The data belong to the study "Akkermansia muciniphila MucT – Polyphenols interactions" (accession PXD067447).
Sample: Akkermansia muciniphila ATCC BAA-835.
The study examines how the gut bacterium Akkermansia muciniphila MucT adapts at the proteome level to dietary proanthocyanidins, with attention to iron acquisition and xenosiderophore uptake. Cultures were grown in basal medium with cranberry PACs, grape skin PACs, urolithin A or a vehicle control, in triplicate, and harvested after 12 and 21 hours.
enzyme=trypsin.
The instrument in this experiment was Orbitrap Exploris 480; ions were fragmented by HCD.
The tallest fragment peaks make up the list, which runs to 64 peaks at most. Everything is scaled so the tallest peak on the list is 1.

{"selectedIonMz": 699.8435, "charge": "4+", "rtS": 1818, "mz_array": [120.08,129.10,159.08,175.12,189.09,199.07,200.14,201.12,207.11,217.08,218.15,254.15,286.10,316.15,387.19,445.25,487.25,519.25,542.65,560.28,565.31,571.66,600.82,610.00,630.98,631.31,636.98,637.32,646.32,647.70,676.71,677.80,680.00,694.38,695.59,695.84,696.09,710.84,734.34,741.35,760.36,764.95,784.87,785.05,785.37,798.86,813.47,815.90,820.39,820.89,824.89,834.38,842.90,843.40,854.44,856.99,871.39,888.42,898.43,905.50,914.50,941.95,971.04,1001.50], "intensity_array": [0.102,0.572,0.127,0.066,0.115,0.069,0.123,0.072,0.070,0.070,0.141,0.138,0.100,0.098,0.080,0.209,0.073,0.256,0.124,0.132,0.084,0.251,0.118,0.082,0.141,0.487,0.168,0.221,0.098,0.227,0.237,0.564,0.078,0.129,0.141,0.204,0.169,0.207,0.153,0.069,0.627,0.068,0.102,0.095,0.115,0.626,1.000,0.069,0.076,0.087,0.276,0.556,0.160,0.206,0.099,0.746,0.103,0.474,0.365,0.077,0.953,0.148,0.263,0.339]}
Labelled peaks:
- 175.12: y1 +R
- 445.25: y5
- 560.28: y6 +D
- 631.31: y7 +A
- 760.36: y8 +E
- 888.42: y9 +Q
- 1001.50: y10 +L
- 565.31: y11^2 +K
- 600.82: y12^2 +A
- 694.38: b5
- 519.25: b8^2 +NND
- 677.80: b11^2 +MAD
- 734.34: b12^2 +L
- 798.86: b13^2 +E
- 834.38: b14^2 +A
- 898.43: b15^2 +K
- 636.98: b16^3 +L
- 871.39: y9-NH3
- 695.59: precursor-NH3^4
- 200.14: int(AK)
- 120.08: imm F
- 637.32: b16^3 iso1
- 695.84: precursor-NH3^4 iso1
- 696.09: precursor-NH3^4 iso2
Possible identities: {"RFRYANNDMADLEAKLQEADAAGAR": "confident"}
PTMs: none
Molecular formula: C117H186N38O40S
Theoretical neutral mass: 2795.3409 Da
Precursor error: +1.4 ppm
Species: Akkermansia muciniphila
Neutral mass: 2795.345 Da
Residues the ladder does not order: R1-A5, N6-D8, M9-D11, A21-A24